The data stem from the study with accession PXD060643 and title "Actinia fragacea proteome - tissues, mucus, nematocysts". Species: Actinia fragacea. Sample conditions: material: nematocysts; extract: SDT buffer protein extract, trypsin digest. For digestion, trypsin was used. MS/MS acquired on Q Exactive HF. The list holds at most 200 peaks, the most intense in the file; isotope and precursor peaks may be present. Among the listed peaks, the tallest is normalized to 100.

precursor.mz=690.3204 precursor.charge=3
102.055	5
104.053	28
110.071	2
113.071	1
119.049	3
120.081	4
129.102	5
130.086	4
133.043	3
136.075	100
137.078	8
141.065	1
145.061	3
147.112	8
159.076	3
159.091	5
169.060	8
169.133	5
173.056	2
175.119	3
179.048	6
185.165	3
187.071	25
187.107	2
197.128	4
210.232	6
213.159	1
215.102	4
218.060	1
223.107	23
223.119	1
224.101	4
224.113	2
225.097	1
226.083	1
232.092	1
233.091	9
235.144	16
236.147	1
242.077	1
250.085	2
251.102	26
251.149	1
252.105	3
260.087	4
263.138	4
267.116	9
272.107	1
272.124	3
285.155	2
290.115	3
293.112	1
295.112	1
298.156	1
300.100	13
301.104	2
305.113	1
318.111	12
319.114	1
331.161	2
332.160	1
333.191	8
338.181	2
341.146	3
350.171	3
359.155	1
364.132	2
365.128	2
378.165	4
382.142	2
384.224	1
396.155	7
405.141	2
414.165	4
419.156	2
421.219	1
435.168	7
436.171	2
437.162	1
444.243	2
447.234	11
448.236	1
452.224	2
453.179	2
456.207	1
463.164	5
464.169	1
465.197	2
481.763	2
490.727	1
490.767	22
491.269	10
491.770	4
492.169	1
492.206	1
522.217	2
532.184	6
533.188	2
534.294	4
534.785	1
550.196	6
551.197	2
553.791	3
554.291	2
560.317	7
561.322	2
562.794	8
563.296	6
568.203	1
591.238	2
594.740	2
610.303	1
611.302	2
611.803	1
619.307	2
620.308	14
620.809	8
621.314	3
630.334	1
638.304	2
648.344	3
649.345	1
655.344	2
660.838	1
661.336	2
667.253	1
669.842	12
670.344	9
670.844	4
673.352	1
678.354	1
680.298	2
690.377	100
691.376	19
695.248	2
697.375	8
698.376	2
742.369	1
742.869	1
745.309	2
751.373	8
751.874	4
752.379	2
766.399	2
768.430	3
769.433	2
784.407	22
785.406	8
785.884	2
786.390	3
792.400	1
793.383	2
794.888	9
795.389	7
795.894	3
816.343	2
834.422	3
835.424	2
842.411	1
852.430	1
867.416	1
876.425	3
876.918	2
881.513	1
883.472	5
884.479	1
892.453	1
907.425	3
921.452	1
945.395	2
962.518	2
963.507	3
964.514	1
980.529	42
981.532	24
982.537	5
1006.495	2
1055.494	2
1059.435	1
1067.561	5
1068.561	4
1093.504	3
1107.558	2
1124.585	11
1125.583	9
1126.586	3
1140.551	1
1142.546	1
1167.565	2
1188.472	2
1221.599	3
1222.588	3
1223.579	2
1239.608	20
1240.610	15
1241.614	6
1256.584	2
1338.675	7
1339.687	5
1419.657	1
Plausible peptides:
1. EGMYSYVDGSPVSHLNWK (0.99)
Modified residues: none | Chemical formula: C93H133N23O29S | Monoisotopic mass: 2067.9360 Da | Error: +1.6 ppm | Bonds covered: 16 of 17 | Residues whose order the peaks leave open: E1-G2
Fragment annotation:
m/z 102.06: a1
m/z 104.05: imm. M
m/z 110.07: imm. H
m/z 129.10: y1-H2O
m/z 130.09: y1-NH3
m/z 136.08: imm. Y
m/z 137.08: imm. Y isotope
m/z 145.06: int. GS
m/z 147.11: y1
m/z 159.08: a2
m/z 159.09: imm. W
m/z 169.06: b2-H2O
m/z 169.13: int. PV-CO
m/z 173.06: int. DG
m/z 187.07: b2
m/z 187.11: int. VS
m/z 197.13: int. PV
m/z 215.10: int. VD
m/z 223.11: int. YS-CO
m/z 224.11: int. YS-CO isotope
m/z 225.10: int. SH
m/z 233.09: int. YS-H2O
m/z 235.14: int. YV-CO
m/z 236.15: int. YV-CO isotope
m/z 242.08: int. DGS-H2O
m/z 251.10: int. YS
m/z 251.15: int. HL
m/z 252.11: int. YS isotope
m/z 260.09: int. DGS
m/z 263.14: int. YV
m/z 267.12: int. MY-CO
m/z 272.12: int. VDG
m/z 290.12: a3
m/z 295.11: int. MY
m/z 300.10: b3-H2O
m/z 301.10: b3-H2O isotope
m/z 318.11: b3
m/z 319.11: b3 isotope
m/z 332.16: int. SYV-H2O
m/z 333.19: y2
m/z 338.18: int. SHL
m/z 350.17: int. SYV
m/z 359.16: int. VDGS
m/z 364.13: int. MYS-H2O
m/z 378.17: int. YVD
m/z 382.14: int. MYS
m/z 396.16: int. YSY-H2O
m/z 414.17: int. YSY
m/z 421.22: int. PVSH
m/z 447.23: y3
m/z 448.24: y3 isotope
m/z 452.22: int. SHLN
m/z 463.16: b4-H2O
m/z 464.17: b4-H2O isotope
m/z 465.20: int. SYVD
m/z 481.76: y8-H2O(2+)
m/z 490.77: y8(2+)
m/z 491.27: y8(2+) isotope
m/z 491.77: y8(2+) 2nd isotope
m/z 550.20: b5-H2O
m/z 551.20: b5-H2O isotope
m/z 553.79: y10-H2O(2+)
m/z 554.29: y10-H2O(2+) isotope
m/z 560.32: y4
m/z 561.32: y4 isotope
m/z 562.79: y10(2+)
m/z 563.30: y10(2+) isotope
m/z 568.20: b5
m/z 611.30: y11-H2O(2+)
m/z 611.80: y11-H2O(2+) isotope
m/z 620.31: y11(2+)
m/z 620.81: y11(2+) isotope
m/z 621.31: y11(2+) 2nd isotope
m/z 648.34: int. PVSHLN
m/z 649.35: int. PVSHLN isotope
m/z 660.84: y12-H2O(2+)
m/z 661.34: y12-H2O(2+) isotope
m/z 669.84: y12(2+)
m/z 670.34: y12(2+) isotope
m/z 670.84: y12(2+) 2nd isotope
m/z 697.38: y5
m/z 698.38: y5 isotope
m/z 742.37: y13-H2O(2+)
m/z 742.87: y13-H2O(2+) isotope
m/z 751.37: y13(2+)
m/z 751.87: y13(2+) isotope
m/z 752.38: y13(2+) 2nd isotope
m/z 766.40: y6-H2O
m/z 784.41: y6
m/z 785.41: y6 isotope
m/z 785.88: y14-H2O(2+)
m/z 786.39: y14-H2O(2+) isotope
m/z 794.89: y14(2+)
m/z 795.39: y14(2+) isotope
m/z 795.89: y14(2+) 2nd isotope
m/z 867.42: y15-H2O(2+)
m/z 876.43: y15(2+)
m/z 883.47: y7
m/z 884.48: y7 isotope
m/z 962.52: y8-H2O
m/z 963.51: y8-NH3
m/z 964.51: y8-NH3 isotope
m/z 980.53: y8
m/z 981.53: y8 isotope
m/z 982.54: y8 2nd isotope
m/z 1067.56: y9
m/z 1068.56: y9 isotope
m/z 1107.56: y10-NH3
m/z 1124.59: y10
m/z 1125.58: y10 isotope
m/z 1126.59: y10 2nd isotope
m/z 1221.60: y11-H2O
m/z 1222.59: y11-NH3
m/z 1239.61: y11
m/z 1240.61: y11 isotope
m/z 1241.61: y11 2nd isotope
m/z 1338.68: y12
m/z 1339.69: y12 isotope